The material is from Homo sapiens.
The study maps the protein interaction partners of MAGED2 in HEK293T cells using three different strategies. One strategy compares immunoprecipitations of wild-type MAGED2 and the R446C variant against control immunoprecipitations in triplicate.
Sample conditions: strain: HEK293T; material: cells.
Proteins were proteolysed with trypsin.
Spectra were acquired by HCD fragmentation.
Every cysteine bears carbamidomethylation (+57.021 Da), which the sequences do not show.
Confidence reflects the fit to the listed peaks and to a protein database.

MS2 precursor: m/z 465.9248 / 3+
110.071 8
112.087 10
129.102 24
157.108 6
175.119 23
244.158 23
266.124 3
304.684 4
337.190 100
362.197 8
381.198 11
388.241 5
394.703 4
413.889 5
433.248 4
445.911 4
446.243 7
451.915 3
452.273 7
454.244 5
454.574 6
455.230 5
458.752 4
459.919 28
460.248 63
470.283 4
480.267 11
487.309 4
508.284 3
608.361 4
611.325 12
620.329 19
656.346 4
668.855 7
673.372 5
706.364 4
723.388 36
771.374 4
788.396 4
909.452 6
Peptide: RSHVKN(+0.98)GEVGRR (confidence 99%)
Mods: deamidation on N6
Monoisotopic mass: 1394.7491 Da
Precursor mass error: +2.5 ppm
Backbone bonds with an ion: 8 of 11
Source protein: Serine/arginine repetitive matrix protein 1 (SRRM1, Q8IYB3)
Measured neutral mass: 1394.753 Da
Peak identities: 175.119 is y_1, 388.241 is y_3, 487.309 is y_4, 244.158 is y_4 2+, 673.372 is y_6, 337.190 is y_6 2+, 788.396 is y_7, 394.703 is y_7 2+, 458.752 is y_8 2+, 508.284 is y_9 2+, 620.329 is y_11 2+, 413.889 is y_11 3+, 381.198 is b_3, 480.267 is b_4, 608.361 is b_5, 304.684 is b_5 2+, 723.388 is b_6, 362.197 is b_6 2+, 909.452 is b_8, 455.230 is b_8 2+, 611.325 is b_11 2+, 157.108 is y_1-H2O, 470.283 is y_4-NH3, 656.346 is y_6-NH3, 771.374 is y_7-NH3, 706.364 is b_6-NH3, 452.273 is a_4, 459.919 is parent-H2O 3+, 460.248 is parent-NH3 3+, 110.071 is Imm-H, 112.087 is Imm-R-NH3